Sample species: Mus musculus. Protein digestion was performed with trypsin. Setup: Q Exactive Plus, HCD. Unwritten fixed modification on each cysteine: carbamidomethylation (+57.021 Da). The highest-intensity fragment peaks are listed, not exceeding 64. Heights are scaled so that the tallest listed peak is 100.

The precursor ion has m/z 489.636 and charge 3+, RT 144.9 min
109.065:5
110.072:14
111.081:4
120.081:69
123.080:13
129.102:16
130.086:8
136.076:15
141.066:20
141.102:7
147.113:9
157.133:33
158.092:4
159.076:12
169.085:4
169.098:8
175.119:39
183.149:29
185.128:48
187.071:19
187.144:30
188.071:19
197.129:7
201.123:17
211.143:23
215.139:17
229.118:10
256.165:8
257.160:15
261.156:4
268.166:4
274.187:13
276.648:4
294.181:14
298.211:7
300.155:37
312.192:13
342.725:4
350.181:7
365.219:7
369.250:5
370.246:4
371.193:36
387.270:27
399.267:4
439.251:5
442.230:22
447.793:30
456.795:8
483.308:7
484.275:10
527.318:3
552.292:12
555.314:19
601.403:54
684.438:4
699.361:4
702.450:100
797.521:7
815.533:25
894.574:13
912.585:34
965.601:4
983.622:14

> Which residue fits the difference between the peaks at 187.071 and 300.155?
The peaks are 113.084 apart, matching leucine or isoleucine (L/I) with residue mass 113.084.

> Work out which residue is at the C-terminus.
It is arginine (R).

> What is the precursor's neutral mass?
1465.886 Da, the result of (m/z minus 1.00728) times 3.

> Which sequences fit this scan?
ADIAIAPLTITLVR
Probability: 99%

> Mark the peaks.
m/z 175.119: y1 +R
m/z 274.187: y2 +V
m/z 387.270: y3 +L
m/z 601.403: y5 +IT
m/z 702.450: y6 +T
m/z 815.533: y7 +L
m/z 912.585: y8 +P
m/z 456.795: y8^2+
m/z 983.622: y9 +A
m/z 187.071: b2 +AD
m/z 300.155: b3 +I
m/z 371.193: b4 +A
m/z 484.275: b5 +I
m/z 555.314: b6 +A
m/z 158.092: y1-NH3
m/z 257.160: y2-NH3
m/z 370.246: y3-NH3
m/z 684.438: y6-H2O
m/z 342.725: y6-H2O^2+
m/z 797.521: y7-H2O
m/z 399.267: y7-H2O^2+
m/z 894.574: y8-H2O
m/z 447.793: y8-H2O^2+
m/z 483.308: y9-H2O^2+
m/z 159.076: a2
m/z 527.318: a6
m/z 141.102: internal AP-CO
m/z 157.133: internal IA-CO
m/z 169.098: internal AP
m/z 183.149: internal PL-CO
m/z 185.128: internal IA
m/z 187.144: internal LT-CO
m/z 197.129: internal LT-H2O
m/z 201.123: internal DI-CO
m/z 211.143: internal PL
m/z 215.139: internal LT
m/z 229.118: internal DI
m/z 256.165: internal AIA
m/z 294.181: internal PLT-H2O
m/z 298.211: internal IAI
m/z 312.192: internal PLT
m/z 369.250: internal IAIA

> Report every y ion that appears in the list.
y1, y2, y3, y5, y6, y7, y8 and y9.

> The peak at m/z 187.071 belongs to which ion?
The peak at m/z 187.071 is the ion b2, which here means the first 2 residues (AD), charge 1+.

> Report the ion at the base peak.
The peak at m/z 702.450 is assigned to y6, which represents the last 6 residues (TITLVR), charge 1+.

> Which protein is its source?
Glutamate receptor 2 (Gria2, P23819), residues 493 to 506.